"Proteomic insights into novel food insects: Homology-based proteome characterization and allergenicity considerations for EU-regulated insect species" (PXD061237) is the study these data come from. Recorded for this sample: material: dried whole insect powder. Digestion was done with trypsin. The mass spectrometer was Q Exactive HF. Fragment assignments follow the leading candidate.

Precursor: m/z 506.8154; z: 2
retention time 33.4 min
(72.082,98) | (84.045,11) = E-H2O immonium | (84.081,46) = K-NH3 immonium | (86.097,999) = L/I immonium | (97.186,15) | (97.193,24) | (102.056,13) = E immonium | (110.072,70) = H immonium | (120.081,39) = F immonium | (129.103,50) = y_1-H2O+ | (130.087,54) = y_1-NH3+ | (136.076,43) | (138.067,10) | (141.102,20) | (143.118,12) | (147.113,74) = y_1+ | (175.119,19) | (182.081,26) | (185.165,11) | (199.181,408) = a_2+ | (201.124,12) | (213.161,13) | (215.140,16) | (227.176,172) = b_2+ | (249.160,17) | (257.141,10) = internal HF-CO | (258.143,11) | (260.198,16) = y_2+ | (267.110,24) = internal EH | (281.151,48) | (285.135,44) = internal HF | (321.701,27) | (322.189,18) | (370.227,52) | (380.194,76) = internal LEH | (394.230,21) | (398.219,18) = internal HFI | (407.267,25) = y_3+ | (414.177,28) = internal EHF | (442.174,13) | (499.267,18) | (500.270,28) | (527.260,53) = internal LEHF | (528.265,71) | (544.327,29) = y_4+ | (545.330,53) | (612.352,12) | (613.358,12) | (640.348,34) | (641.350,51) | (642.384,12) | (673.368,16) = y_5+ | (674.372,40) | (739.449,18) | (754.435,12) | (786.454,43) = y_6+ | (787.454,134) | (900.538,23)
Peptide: LILEHFIK
Certainty: weak, 50%
Also possible: IIIEHFIK, weak, 50%
These differ only by I and L, which have the same mass.